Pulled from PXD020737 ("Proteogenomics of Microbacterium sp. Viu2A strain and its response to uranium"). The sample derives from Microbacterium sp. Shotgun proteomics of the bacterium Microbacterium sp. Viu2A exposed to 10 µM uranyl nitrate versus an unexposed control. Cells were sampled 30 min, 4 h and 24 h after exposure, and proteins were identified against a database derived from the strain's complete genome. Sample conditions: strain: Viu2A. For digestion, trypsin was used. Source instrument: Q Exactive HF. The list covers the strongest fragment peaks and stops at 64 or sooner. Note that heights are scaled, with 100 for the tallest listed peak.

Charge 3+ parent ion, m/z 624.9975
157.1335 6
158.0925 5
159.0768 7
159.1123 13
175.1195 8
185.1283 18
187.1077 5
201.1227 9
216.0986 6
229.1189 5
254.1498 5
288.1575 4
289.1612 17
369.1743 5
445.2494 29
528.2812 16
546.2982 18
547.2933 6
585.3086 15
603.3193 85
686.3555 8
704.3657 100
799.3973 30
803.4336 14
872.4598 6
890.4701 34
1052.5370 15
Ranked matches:
1. LASQQGVDLASVTGTGVGGR (prob. 99%)
Molecular formula: C77H133N25O29
Theoretical neutral mass: 1871.9701 Da
Matched intensity: 98%
Bonds covered: 12 of 19
Ion assignments:
a2+	157.1335
y1-NH3+	158.0925
internal AS	159.0768
internal SV-CO	159.1123
y1+	175.1195
b2+	185.1283
internal SV	187.1077
internal VT	201.1227
internal SQ	216.0986
internal DL	229.1189
b3-H2O+	254.1498
internal SVT	288.1575
y3+	289.1612
y5+	445.2494
b5+	528.2812
y6+	546.2982
b6+	585.3086
y7+	603.3193
y8-H2O+	686.3555
y8+	704.3657
b8+	799.3973
y9+	803.4336
y10-H2O+	872.4598
y10+	890.4701
b11-H2O+	1052.5370